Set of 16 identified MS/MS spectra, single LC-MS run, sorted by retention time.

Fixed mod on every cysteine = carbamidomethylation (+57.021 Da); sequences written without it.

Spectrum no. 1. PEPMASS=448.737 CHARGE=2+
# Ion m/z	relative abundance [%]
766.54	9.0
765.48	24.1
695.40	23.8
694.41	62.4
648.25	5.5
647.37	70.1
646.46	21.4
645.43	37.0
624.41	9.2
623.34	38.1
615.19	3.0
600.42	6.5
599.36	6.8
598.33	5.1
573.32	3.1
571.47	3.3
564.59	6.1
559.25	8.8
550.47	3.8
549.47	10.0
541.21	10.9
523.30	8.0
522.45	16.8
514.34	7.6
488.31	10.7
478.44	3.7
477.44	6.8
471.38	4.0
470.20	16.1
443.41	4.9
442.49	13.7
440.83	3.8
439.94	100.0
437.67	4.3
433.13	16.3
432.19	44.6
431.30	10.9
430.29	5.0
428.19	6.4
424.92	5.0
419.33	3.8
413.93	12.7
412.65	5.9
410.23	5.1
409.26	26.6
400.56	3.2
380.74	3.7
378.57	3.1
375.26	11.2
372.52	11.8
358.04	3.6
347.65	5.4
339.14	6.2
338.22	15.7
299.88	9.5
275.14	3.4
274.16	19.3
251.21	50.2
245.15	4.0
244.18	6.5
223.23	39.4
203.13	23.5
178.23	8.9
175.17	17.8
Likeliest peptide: MAATLAYR [0.99]
Mods: none
Share of listed intensity explained: 46%
Annotated peaks: 175.17 y1+ or a2+, 203.13 b2+, 274.16 b3+, 338.22 y2+, 375.26 b4+, 409.26 y3+, 410.23 y3+ M+1, 439.94 p-H2O++, 470.20 b5-H2O+, 471.38 b5-H2O+ M+1, 488.31 b5+, 522.45 y4+, 559.25 b6+, 623.34 y5+, 624.41 y5+ M+1, 694.41 y6+, 695.40 y6+ M+1, 765.48 y7+, 766.54 y7+ M+1

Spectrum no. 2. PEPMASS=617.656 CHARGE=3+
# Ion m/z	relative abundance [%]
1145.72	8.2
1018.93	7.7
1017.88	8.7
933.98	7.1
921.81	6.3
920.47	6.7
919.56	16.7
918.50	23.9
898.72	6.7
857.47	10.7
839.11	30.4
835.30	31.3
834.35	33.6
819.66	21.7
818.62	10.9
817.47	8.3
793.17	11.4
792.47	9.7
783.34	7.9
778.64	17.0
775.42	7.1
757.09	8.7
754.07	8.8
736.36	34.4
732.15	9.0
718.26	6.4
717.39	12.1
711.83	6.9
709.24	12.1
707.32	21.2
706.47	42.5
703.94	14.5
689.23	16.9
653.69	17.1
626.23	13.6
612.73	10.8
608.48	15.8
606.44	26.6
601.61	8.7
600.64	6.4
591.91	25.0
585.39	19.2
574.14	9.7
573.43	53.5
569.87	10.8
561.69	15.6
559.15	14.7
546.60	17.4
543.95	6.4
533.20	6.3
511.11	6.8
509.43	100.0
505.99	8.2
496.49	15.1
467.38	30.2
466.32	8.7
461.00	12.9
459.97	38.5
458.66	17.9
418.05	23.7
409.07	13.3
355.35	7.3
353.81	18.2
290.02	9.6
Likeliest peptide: ITHIPTGVVVQCQNER [0.99]
Mods: only the fixed ones
Share of listed intensity explained: 46%
Annotated peaks: 353.81 y5++, 418.05 y6++ or y3+, 459.97 b9++, 467.38 y7++, 509.43 b10++, 546.60 y14+++ or y4+, 573.43 b11++, 653.69 b12++, 706.47 y5+, 707.32 y5+ M+1, 717.39 b13++, 817.47 y6-NH3+, 834.35 y6+, 839.11 b15++, 918.50 b9+, 919.56 b9+ M+1, 1145.72 b11+

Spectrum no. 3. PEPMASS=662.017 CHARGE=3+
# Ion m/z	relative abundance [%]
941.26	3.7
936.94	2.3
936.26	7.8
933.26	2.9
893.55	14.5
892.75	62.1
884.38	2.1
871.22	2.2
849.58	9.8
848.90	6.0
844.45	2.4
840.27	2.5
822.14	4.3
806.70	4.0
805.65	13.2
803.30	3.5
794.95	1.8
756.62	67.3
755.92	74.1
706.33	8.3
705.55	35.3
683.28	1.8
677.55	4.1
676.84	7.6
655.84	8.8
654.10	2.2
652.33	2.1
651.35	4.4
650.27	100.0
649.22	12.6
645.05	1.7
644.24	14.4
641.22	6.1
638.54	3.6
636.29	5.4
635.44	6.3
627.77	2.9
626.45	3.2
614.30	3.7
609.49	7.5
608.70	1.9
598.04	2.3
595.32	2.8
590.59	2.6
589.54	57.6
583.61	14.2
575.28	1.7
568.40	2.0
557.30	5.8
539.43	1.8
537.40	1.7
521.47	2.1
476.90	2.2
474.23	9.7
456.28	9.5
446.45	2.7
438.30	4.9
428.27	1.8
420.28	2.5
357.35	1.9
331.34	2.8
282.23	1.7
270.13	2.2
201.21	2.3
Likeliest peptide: LSSSVTGPDSVILSHANATK [0.90]
Mods: none
Share of listed intensity explained: 36%
Annotated peaks: 201.21 b2+, 270.13 b3-H2O+, 456.28 b5-H2O+, 474.23 b5+, 557.30 b6-H2O+, 575.28 b6+, 614.30 b7-H2O+, 641.22 y6+, 676.84 y13++, 705.55 y14++, 755.92 y15++, 805.65 y16++, 844.45 b9+, 848.90 y17++, 892.75 y18++

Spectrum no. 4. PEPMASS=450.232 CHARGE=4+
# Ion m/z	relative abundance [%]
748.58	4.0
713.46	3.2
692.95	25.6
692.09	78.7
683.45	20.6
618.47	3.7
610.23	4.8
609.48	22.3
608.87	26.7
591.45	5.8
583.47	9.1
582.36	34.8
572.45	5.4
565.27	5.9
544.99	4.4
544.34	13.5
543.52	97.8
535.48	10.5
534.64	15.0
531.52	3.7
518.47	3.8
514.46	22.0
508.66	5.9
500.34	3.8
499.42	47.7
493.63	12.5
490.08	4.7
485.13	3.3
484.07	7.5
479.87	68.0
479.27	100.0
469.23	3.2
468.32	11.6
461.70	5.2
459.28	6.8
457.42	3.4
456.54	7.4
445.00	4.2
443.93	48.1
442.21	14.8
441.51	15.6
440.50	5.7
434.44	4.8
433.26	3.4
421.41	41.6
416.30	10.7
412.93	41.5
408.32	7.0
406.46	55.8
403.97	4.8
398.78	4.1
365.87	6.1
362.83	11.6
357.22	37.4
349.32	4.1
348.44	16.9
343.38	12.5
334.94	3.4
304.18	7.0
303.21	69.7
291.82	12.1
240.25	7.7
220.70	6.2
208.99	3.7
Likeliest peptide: KEPLNMQAAHDFIGAR [0.99]
Mods: none
Share of listed intensity explained: 65%
Annotated peaks: 291.82 b5++, 303.21 y3+, 357.22 b6++, 362.83 y10+++, 406.46 y11+++, 412.93 b11+++, 416.30 y4+, 421.41 b7++, 443.93 y8++, 468.32 b4+, 469.23 b4+ M+1, 479.27 y9++, 499.42 b13+++, 514.46 y14+++, 543.52 y10++, 582.36 b5+, 583.47 b5+ M+1, 608.87 y11++, 618.47 b11++, 692.09 b12++

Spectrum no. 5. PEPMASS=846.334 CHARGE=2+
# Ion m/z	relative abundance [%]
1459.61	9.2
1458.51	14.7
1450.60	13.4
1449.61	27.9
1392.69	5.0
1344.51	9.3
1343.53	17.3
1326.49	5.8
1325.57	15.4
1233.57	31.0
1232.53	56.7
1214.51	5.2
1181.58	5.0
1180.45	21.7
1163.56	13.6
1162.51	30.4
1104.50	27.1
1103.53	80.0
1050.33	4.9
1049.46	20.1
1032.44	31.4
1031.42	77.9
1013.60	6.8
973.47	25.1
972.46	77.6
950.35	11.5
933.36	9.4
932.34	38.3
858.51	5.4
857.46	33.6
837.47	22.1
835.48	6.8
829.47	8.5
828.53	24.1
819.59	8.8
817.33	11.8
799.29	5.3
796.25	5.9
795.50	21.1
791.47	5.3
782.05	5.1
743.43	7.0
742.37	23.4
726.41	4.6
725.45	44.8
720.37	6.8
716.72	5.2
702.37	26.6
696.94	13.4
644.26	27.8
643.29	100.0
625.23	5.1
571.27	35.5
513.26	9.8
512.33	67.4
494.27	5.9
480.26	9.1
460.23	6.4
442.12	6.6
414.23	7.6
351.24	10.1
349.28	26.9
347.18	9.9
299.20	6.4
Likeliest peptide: ELGCEMDDVMYDSK [0.99]
Mods: only the fixed ones
Share of listed intensity explained: 89%
Annotated peaks: 349.28 y3+, 442.12 b4-H2O+, 460.23 b4+, 494.27 y4-H2O+, 512.33 y4+, 513.26 y4+ M+1, 571.27 b5-H2O+, 643.29 y5+, 644.26 y5+ M+1, 696.94 y11++, 702.37 b6-H2O+, 720.37 b6+, 725.45 y12++, 742.37 y6+, 743.43 y6+ M+1, 782.05 y13++, 817.33 b7-H2O+, 835.48 b7+, 837.47 p-H2O++, 857.46 y7+, 858.51 y7+ M+1, 932.34 b8-H2O+, 933.36 b8-H2O+ M+1, 950.35 b8+, 972.46 y8+, 973.47 y8+ M+1, 1031.42 b9-H2O+, 1032.44 b9-H2O+ M+1, 1049.46 b9+, 1050.33 b9+ M+1, 1103.53 y9+, 1104.50 y9+ M+1, 1162.51 b10-H2O+, 1163.56 b10-H2O+ M+1, 1180.45 b10+, 1181.58 b10+ M+1, 1214.51 y10-H2O+, 1232.53 y10+, 1233.57 y10+ M+1, 1325.57 b11-H2O+, 1326.49 b11-H2O+ M+1, 1343.53 b11+, 1344.51 b11+ M+1, 1392.69 y11+, 1449.61 y12+, 1450.60 y12+ M+1, 1458.51 b12+, 1459.61 b12+ M+1

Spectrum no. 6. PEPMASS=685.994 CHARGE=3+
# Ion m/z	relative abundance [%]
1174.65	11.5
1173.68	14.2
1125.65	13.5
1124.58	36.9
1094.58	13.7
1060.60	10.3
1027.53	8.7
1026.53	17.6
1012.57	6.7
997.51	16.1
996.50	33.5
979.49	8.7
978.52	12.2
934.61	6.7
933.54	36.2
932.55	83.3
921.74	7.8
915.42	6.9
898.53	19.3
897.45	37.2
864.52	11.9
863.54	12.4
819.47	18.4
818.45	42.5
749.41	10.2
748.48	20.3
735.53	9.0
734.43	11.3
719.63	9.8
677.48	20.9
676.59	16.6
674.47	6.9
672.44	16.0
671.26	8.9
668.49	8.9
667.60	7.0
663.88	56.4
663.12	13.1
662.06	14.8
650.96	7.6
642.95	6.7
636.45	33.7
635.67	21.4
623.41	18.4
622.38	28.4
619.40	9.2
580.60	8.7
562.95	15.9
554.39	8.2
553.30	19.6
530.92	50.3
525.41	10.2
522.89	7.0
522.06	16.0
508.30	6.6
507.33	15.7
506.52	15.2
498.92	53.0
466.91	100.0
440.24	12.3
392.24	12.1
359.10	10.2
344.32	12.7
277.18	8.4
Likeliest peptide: ITEFQDYVQPNM[+15.9949]ALENK [0.90]
Mods: oxidation on M12
Share of listed intensity explained: 54%
Annotated peaks: 344.32 b3+, 466.91 y8++, 498.92 b8++, 530.92 y9++, 562.95 b9++, 580.60 y10++, 619.40 b5+, 662.06 y11++, 668.49 b11++, 719.63 y12++, 734.43 b6+, 818.45 y7-NH3+, 819.47 y7-NH3+ M+1, 897.45 b7+, 915.42 y8-NH3+, 921.74 y15++, 932.55 y8+, 933.54 y8+ M+1, 978.52 b8-H2O+, 979.49 b8-H2O+ M+1, 996.50 b8+, 997.51 b8+ M+1, 1060.60 y9+, 1124.58 b9+, 1125.65 b9+ M+1

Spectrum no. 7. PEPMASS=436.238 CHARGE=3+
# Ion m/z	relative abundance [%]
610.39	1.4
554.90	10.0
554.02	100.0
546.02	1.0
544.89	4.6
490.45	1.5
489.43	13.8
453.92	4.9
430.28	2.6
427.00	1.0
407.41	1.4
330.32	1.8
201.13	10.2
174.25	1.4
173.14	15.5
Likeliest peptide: SLEAFLEDVKR [0.90]
Mods: none
Share of listed intensity explained: 89%
Annotated peaks: 173.14 a2+, 201.13 b2+, 430.28 p-H2O+++, 453.92 y7++, 489.43 y8++, 544.89 y9-H2O++, 554.02 y9++

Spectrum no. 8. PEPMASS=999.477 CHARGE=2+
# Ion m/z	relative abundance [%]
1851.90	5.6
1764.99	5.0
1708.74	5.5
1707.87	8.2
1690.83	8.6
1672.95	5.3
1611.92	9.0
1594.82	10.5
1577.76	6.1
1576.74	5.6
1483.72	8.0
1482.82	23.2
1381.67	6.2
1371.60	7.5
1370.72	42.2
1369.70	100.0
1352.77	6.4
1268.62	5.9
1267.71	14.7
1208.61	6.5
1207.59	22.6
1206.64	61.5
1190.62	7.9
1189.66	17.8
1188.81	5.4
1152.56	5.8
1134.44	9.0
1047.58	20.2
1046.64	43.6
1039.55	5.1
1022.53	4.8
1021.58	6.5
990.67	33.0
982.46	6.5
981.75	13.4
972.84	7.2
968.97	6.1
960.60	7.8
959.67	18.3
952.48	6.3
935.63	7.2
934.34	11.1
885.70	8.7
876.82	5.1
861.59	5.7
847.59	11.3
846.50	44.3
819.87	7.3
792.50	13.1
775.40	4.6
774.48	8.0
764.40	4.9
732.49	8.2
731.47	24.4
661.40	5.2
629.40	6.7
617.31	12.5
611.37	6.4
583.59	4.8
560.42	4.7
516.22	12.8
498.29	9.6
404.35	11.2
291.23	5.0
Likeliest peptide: IDGTEIYCSIDNGGVLGSK [0.99]
Mods: only the fixed ones
Share of listed intensity explained: 85%
Annotated peaks: 291.23 y3+, 404.35 y4+, 498.29 b5-H2O+, 516.22 b5+, 560.42 y6+, 611.37 b6-H2O+, 617.31 y7+, 629.40 b6+, 731.47 y8+, 732.49 y8+ M+1, 764.40 a7+, 774.48 b7-H2O+, 792.50 b7+, 846.50 y9+, 847.59 y9+ M+1, 885.70 y17++, 952.48 b8+, 959.67 y10+, 960.60 y10+ M+1, 990.67 p-H2O++, 1021.58 b9-H2O+, 1039.55 b9+, 1046.64 y11+, 1047.58 y11+ M+1, 1152.56 b10+, 1189.66 y12-NH3+, 1190.62 y12-NH3+ M+1, 1206.64 y12+, 1207.59 y12+ M+1, 1267.71 b11+, 1268.62 b11+ M+1, 1352.77 y13-NH3+, 1369.70 y13+, 1370.72 y13+ M+1, 1381.67 b12+, 1482.82 y14+, 1483.72 y14+ M+1, 1576.74 b15-H2O+, 1577.76 b15-NH3+, 1594.82 b15+, 1611.92 y15+, 1690.83 b16-NH3+, 1707.87 b16+, 1708.74 b16+ M+1, 1764.99 b17+, 1851.90 b18+

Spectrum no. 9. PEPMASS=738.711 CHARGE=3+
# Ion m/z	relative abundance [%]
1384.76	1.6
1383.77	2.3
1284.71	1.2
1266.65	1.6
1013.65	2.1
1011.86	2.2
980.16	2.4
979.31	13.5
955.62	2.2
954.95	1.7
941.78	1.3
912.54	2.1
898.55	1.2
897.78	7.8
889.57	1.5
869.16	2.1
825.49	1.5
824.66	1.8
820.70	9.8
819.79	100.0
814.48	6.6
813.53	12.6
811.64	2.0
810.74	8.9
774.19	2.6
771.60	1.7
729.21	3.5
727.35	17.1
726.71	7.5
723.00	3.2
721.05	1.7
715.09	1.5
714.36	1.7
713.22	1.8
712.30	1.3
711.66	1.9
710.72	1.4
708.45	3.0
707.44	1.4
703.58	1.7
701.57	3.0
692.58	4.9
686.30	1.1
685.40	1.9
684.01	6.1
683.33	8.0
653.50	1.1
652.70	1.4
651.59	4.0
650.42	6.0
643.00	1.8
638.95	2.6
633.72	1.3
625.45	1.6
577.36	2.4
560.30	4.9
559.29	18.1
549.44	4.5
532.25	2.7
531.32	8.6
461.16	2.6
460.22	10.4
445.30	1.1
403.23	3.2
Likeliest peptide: EQYGVPLREETVYTNFIR [0.99]
Mods: none
Share of listed intensity explained: 64%
Annotated peaks: 403.23 b3-H2O+, 460.22 b4-H2O+, 531.32 y4-H2O+, 532.25 y4-H2O+ M+1, 549.44 y4+, 559.29 b5-H2O+, 577.36 b5+, 650.42 y5+, 692.58 b12-H2O++, 701.57 b12++, 810.74 y13-H2O++, 813.53 y6+, 814.48 y6+ M+1, 819.79 y13++, 869.16 y14++, 897.78 y15++, 912.54 y7+, 979.31 y16++, 1013.65 y8+, 1383.77 b12-H2O+, 1384.76 b12-H2O+ M+1

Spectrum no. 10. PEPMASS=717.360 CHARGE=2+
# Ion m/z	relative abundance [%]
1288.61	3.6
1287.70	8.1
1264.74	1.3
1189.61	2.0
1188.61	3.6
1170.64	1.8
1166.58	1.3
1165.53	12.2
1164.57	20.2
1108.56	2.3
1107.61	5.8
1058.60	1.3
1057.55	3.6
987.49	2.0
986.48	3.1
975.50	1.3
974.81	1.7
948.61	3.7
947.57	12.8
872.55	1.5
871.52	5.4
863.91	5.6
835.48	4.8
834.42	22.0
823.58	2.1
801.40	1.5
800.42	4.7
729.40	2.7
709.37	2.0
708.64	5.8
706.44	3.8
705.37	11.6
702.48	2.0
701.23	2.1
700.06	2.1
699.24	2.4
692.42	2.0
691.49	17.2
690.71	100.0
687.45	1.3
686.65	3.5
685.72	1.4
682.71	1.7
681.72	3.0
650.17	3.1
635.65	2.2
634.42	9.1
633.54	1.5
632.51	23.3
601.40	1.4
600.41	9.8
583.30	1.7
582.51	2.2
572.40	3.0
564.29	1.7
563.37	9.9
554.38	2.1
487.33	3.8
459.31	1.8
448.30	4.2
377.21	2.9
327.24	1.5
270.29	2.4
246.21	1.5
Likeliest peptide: GLVGCIEAADAMVK [0.99]
Mods: only the fixed ones
Share of listed intensity explained: 58%
Annotated peaks: 246.21 y2+, 270.29 b3+, 327.24 b4+, 377.21 y3+, 448.30 y4+, 487.33 b5+, 554.38 y10++, 563.37 y5+, 564.29 y5+ M+1, 572.40 a6+, 582.51 b6-H2O+, 600.41 b6+, 601.40 b6+ M+1, 632.51 y12++, 634.42 y6+, 705.37 y7+, 706.44 y7+ M+1, 708.64 p-H2O++, 729.40 b7+, 800.42 b8+, 801.40 b8+ M+1, 834.42 y8+, 835.48 y8+ M+1, 871.52 b9+, 872.55 b9+ M+1, 947.57 y9+, 948.61 y9+ M+1, 986.48 b10+, 987.49 b10+ M+1, 1057.55 b11+, 1058.60 b11+ M+1, 1107.61 y10+, 1108.56 y10+ M+1, 1164.57 y11+, 1165.53 y11+ M+1, 1170.64 b12-H2O+, 1188.61 b12+, 1189.61 b12+ M+1, 1287.70 b13+, 1288.61 b13+ M+1

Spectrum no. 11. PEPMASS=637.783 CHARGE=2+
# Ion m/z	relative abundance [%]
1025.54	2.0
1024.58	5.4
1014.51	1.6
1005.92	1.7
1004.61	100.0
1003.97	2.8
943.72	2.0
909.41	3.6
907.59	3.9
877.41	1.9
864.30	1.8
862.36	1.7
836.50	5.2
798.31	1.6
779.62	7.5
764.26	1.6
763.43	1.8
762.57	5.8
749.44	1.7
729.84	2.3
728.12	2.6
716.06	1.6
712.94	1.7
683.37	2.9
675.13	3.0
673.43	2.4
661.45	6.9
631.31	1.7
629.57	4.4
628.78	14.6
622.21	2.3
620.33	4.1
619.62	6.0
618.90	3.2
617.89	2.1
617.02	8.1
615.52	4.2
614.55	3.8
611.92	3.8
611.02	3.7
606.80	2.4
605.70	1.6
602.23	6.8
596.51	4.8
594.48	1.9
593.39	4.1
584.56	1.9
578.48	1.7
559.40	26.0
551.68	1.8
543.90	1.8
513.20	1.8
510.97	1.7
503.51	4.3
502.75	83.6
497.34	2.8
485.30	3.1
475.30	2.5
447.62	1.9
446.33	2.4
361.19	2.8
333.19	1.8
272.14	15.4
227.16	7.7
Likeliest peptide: YSDFTWNWR [0.90]
Mods: none
Share of listed intensity explained: 11%
Annotated peaks: 361.19 y2+, 475.30 y3+, 485.30 a4+, 628.78 p-H2O++, 661.45 y4+, 762.57 y5+, 763.43 y5+ M+1, 909.41 y6+, 1024.58 y7+, 1025.54 y7+ M+1

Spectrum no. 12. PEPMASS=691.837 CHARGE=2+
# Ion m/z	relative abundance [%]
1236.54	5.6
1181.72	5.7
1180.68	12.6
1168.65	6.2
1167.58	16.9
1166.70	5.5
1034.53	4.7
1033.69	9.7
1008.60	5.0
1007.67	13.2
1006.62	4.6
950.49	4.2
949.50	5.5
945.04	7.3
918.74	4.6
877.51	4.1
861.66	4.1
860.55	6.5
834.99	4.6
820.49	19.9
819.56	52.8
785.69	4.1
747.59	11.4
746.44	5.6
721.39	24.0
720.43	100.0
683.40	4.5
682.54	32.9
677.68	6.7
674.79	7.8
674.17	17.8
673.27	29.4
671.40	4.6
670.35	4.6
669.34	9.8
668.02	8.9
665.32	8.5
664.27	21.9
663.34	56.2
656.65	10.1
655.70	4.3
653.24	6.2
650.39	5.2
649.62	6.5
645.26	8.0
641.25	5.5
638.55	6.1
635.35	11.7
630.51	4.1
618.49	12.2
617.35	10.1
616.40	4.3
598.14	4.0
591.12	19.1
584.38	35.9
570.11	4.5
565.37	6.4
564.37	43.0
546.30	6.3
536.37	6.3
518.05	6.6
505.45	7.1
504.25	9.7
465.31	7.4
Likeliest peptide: AMFDVVPEEAFK [0.99]
Mods: none
Share of listed intensity explained: 54%
Annotated peaks: 465.31 b4+, 536.37 a5+, 546.30 b5-H2O+, 564.37 b5+, 565.37 b5+ M+1, 591.12 y10++, 656.65 y11++, 663.34 b6+, 664.27 b6+ M+1, 682.54 p-H2O++, 720.43 y6+, 721.39 y6+ M+1, 819.56 y7+, 820.49 y7+ M+1, 1033.69 y9+, 1034.53 y9+ M+1, 1180.68 y10+, 1181.72 y10+ M+1

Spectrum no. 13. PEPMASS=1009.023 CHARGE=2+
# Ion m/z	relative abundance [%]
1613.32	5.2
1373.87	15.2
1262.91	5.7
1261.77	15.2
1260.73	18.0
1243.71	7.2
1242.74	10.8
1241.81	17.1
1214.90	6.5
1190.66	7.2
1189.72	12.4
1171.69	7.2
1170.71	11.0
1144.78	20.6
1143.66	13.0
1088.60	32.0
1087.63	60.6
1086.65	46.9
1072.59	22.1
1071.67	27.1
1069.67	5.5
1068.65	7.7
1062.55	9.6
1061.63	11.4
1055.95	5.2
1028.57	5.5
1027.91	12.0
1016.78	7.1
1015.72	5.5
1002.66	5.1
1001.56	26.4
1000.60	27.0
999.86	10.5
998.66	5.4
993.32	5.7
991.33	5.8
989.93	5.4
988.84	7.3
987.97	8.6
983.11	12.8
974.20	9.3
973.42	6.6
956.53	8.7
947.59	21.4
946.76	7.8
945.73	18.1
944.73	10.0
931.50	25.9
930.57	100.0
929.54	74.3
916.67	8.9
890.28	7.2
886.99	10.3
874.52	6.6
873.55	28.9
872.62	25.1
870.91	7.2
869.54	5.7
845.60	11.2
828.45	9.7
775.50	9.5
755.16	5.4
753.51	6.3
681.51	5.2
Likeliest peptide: EESNALLAQNPGLIASFSR [0.90]
Mods: none
Share of listed intensity explained: 36%
Annotated peaks: 775.50 y7-H2O+, 828.45 b8+, 929.54 y9-H2O+, 930.57 y9-NH3+, 931.50 y9-NH3+ M+1, 944.73 y18++, 947.59 y9+, 956.53 b9+, 1061.63 y10+, 1062.55 y10+ M+1, 1189.72 y11+, 1190.66 y11+ M+1, 1260.73 y12+, 1261.77 y12+ M+1, 1373.87 y13+

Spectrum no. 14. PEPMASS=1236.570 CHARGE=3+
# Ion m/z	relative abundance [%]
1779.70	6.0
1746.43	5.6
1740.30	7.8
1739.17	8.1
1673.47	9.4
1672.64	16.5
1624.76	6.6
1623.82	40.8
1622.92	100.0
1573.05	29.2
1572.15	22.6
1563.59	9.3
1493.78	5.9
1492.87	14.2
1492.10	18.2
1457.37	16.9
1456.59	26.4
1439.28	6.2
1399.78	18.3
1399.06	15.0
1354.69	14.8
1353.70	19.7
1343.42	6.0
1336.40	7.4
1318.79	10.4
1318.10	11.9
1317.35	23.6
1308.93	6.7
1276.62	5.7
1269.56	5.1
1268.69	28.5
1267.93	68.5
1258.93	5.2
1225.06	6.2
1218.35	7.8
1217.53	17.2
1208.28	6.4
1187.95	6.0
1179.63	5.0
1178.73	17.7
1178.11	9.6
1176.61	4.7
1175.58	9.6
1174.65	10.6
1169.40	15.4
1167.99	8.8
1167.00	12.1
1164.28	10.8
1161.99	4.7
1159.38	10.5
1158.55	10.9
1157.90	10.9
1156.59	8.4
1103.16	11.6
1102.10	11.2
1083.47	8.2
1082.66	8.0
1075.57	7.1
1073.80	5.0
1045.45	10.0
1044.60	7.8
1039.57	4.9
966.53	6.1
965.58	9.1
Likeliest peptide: AFFVTCADYVTTEDGTGVVHIAPAFGEDDYQVGR [0.90]
Mods: only the fixed ones
Share of listed intensity explained: 36%
Annotated peaks: 965.58 y18++, 1044.60 y20++, 1075.57 b9+, 1102.10 y21++, 1156.59 b10-H2O+, 1167.00 y22++, 1174.65 b10+, 1175.58 b10+ M+1, 1178.11 b22++, 1217.53 y23++ or b23-H2O++, 1267.93 y24++, 1317.35 y25++, 1353.70 y12+, 1354.69 y12+ M+1, 1399.06 y26++, 1456.59 y27++, 1492.10 y28++, 1572.15 y29++, 1739.17 b32++

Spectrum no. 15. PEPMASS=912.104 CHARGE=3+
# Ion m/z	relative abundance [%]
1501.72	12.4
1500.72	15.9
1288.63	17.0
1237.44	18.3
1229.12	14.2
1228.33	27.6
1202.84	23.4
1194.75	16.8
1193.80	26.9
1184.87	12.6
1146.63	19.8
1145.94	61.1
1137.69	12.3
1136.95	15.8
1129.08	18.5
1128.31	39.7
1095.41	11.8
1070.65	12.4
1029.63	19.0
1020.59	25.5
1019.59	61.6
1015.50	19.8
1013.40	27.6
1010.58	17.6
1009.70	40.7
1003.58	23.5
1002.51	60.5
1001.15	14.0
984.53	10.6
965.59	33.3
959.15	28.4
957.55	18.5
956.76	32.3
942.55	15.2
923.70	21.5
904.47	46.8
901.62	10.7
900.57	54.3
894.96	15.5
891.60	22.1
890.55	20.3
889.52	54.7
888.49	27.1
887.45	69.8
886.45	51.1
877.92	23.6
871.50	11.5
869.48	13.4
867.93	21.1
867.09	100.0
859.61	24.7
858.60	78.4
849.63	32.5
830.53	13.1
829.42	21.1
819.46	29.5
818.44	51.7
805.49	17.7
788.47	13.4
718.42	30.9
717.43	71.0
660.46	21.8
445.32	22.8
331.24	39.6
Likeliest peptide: NFSIDDLVDPTACANVLATGNTNPSK [0.99]
Mods: only the fixed ones
Share of listed intensity explained: 67%
Annotated peaks: 331.24 y3+, 445.32 y4+, 660.46 y6+, 717.43 y7+, 718.42 y7+ M+1, 788.47 b7-NH3+, 805.49 b7+, 818.44 y8+, 819.46 y8+ M+1, 858.60 y17++, 867.09 b16++, 871.50 y9-H2O+, 886.45 b8-H2O+, 887.45 b8-NH3+, 888.49 b8-NH3+ M+1, 889.52 y9+, 890.55 y9+ M+1, 904.47 b8+, 923.70 b17++, 959.15 b18++, 965.59 y19++, 984.53 y10-H2O+, 1002.51 y10+, 1003.58 y10+ M+1, 1009.70 b19++, 1019.59 b9+, 1020.59 b9+ M+1, 1070.65 y21-H2O++, 1145.94 b22++, 1193.80 y23++ or b23-H2O++, 1202.84 b23++, 1237.44 y24++, 1288.63 b12+, 1500.72 y15-NH3+

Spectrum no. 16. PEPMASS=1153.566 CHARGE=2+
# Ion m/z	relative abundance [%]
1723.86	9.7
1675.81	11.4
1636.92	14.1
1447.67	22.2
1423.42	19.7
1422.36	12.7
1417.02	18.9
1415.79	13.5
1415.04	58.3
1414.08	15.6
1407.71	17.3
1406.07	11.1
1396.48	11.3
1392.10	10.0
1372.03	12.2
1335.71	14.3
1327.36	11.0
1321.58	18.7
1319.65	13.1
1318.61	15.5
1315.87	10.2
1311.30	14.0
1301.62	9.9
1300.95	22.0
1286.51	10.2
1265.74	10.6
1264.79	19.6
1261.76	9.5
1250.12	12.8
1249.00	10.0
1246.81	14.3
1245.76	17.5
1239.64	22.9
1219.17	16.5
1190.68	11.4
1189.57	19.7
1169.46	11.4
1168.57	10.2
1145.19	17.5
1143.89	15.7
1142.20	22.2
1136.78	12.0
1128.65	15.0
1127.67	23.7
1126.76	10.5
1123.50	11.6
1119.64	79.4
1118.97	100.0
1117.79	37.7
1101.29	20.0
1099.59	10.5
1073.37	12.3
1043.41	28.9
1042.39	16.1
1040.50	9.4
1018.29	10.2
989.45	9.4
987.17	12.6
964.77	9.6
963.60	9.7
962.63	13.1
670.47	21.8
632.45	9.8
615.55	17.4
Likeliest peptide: LLVEEFEKEFGSLDCSYIK [0.90]
Mods: only the fixed ones
Share of listed intensity explained: 20%
Annotated peaks: 670.47 y5+, 1040.50 y17++, 1042.39 y9+, 1099.59 b9-H2O+, 1117.79 b9+, 1189.57 y10+, 1190.68 y10+ M+1, 1264.79 b10+, 1265.74 b10+ M+1, 1301.62 y11-NH3+, 1318.61 y11+, 1319.65 y11+ M+1, 1321.58 b11+, 1636.92 b14+

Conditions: Sampled organism(s): Eubacterium limosum. Experimental condition: strain: ATCC 8486; genome: CP019962.1; material: cells; treatment: gamma-butyrobetaine as growth substrate; dose: 50 mM; medium: defined anaerobic low salt medium. Digestion of the proteins employed trypsin. Spectra were acquired on Orbitrap Fusion. Fragment m/z values are accurate only to about 0.5.